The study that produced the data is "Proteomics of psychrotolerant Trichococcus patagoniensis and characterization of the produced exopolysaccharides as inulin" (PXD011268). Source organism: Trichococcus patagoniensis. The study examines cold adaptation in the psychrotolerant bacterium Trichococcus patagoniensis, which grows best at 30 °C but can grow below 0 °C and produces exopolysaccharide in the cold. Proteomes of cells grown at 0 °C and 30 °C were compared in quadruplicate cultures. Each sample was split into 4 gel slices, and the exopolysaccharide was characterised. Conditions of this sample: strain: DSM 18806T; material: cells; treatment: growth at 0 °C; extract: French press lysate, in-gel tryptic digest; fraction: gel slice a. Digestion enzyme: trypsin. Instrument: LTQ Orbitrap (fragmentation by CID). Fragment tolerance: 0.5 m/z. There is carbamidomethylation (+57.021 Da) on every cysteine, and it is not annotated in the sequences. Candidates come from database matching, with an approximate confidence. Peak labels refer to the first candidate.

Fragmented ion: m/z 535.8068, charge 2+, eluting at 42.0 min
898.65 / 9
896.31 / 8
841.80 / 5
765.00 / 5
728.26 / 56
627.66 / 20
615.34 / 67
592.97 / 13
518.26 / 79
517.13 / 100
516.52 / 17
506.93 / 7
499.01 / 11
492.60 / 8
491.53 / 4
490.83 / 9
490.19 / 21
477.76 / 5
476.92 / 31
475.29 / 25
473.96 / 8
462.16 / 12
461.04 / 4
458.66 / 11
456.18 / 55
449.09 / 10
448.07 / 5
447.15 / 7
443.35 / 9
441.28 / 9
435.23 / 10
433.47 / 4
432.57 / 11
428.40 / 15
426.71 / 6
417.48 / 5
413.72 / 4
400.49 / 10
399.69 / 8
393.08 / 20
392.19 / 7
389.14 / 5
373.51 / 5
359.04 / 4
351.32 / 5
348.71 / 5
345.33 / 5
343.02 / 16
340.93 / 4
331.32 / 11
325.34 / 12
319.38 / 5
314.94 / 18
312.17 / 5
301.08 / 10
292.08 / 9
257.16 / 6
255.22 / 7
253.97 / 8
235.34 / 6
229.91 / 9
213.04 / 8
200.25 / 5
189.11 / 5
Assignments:
y4 518.26
y5 +P 615.34
y6 +L 728.26
y8 +GI 898.65
b3 +N[Deamidated]GG 229.91
b4 +I 343.02
b5 +L 456.18
b9 896.31
b3-NH3 213.04
Top candidate: N[Deamidated]GGILPMVIR (0.95)
PTMs: deamidation on N1; Intensity explained: 34%; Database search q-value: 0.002; Source protein: Aconitate hydratase (C8U37_101223, A0A2T5IRD3); Organism: Trichococcus patagoniensis